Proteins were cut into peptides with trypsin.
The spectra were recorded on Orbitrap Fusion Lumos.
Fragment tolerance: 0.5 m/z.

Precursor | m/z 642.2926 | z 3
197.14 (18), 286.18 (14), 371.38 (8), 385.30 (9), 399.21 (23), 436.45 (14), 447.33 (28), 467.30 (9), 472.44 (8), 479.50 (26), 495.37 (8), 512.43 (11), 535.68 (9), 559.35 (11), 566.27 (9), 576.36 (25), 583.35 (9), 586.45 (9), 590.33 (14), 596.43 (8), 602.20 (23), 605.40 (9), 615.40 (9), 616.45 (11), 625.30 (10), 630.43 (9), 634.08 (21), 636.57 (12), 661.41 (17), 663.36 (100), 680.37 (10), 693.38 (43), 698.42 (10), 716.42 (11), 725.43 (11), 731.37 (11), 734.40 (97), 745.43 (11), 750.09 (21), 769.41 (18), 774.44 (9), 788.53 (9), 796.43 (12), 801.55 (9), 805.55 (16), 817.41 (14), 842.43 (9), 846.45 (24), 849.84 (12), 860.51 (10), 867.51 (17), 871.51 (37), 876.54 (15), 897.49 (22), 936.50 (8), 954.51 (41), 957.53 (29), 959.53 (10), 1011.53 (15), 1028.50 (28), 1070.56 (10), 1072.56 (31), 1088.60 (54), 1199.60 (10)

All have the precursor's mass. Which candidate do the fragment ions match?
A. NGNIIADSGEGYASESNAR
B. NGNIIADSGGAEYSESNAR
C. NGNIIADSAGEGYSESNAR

A, which is NGNIIADSGEGYASESNAR.

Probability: 99%
Peak labels: 447.33 y4, 576.36 y5, 663.36 y6, 734.40 y7, 897.49 y8, 954.51 y9, 286.18 b3, 399.21 b4, 512.43 b5, 583.35 b6, 698.42 b7, 842.43 b9, 1028.50 b11, 596.43 b12^2, 559.35 y5-17, 716.42 y7-18, 936.50 y9-18, 680.37 b7-18, 774.44 b16-18^2, 371.38 a4, 636.57 parent-18^3